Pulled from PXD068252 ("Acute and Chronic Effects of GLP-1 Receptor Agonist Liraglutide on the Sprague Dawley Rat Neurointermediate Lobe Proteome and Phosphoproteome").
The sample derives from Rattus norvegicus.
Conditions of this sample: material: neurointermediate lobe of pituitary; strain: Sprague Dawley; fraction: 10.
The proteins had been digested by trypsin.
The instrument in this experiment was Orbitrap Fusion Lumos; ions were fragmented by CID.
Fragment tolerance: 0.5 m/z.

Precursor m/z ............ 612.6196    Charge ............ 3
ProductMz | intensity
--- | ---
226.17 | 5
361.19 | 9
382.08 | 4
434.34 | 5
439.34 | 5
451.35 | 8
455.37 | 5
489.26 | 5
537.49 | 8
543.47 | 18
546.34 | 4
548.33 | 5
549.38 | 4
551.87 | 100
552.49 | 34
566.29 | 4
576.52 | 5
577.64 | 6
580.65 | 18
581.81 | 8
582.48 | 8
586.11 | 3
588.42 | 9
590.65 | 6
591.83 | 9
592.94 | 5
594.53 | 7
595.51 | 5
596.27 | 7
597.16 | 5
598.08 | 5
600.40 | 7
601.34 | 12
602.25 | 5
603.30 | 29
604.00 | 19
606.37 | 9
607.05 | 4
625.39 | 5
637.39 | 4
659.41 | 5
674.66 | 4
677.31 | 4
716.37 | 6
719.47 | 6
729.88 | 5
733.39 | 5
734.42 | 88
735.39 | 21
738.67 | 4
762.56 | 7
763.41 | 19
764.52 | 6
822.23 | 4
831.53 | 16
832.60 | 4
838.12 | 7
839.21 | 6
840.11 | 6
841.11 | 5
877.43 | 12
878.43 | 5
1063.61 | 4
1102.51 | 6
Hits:
1. [TMTpro]-EN[Deamidated]GQPQNC[Carbamidomethyl]GGQWR (95%)
Mods: a TMTpro tag on the N-terminus, deamidation on N2 and carbamidomethylation on C8
Elemental formula: C69[13C]7H115N23[15N]2O26S
Calculated monoisotopic mass: 1834.8341 Da
Protein match: Filaggrin-2 (FLG2, Q5D862)
Neutral mass: 1834.837 Da
Residues whose order the peaks leave open: N2-G3, P5-Q6, W12-R13
Marked peaks:
y2 361.19
b1 434.34
y7 2+ 439.34
y3 489.26
b7 2+ 537.49
y9-NH3 2+ 543.47
y4 546.34
y9 2+ 551.87
b3-H2O 588.42
y5 603.30
b3 606.37
b4-H2O 716.37
b4 734.42
b4 M+1 735.39
y6 763.41
y6 M+1 764.52
b5 or b12 2+ 831.53
y7 877.43
y7 M+1 878.43
y9 1102.51